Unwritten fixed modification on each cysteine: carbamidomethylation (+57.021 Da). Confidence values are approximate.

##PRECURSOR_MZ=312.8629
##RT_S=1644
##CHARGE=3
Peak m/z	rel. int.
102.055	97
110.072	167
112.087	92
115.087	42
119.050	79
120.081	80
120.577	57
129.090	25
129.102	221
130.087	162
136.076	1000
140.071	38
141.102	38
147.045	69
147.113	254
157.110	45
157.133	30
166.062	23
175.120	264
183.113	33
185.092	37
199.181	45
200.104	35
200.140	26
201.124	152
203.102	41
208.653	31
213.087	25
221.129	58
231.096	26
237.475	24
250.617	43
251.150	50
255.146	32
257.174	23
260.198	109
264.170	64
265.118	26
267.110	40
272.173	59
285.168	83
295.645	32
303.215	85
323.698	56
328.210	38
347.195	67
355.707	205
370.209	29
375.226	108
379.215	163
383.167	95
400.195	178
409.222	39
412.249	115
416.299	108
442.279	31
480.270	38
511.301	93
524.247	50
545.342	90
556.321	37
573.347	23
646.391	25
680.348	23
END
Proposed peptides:
* LLHEIRR 90%
Modified residues: none
Molecular formula: C41H73N15O10
Theoretical neutral mass: 935.5665 Da
Error: +0.4 ppm
Matched intensity: 21%
Bond coverage: 4 of 6
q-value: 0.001
Precursor neutral mass: 935.567 Da
Order taken from the database: E4-R6
Interpreted peaks: 102.055 is immonium E; 110.072 is immonium H; 112.087 is immonium R-NH3; 157.110 is y1-H2O; 175.120 is y1; 199.181 is a2; 237.475 is y5+++; 347.195 is y5-NH3++; 355.707 is y5++; 412.249 is y6++; 556.321 is y4-NH3; 573.347 is y4

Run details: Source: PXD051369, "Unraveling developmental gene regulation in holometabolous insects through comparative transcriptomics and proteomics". Organism: Bombyx mori. Sample conditions: material: whole animal; time: pupa, day 3 post-pupation; stage: pupa. The proteins underwent trypsin digestion. The spectra come from Orbitrap Exploris 480, and fragmentation was by HCD.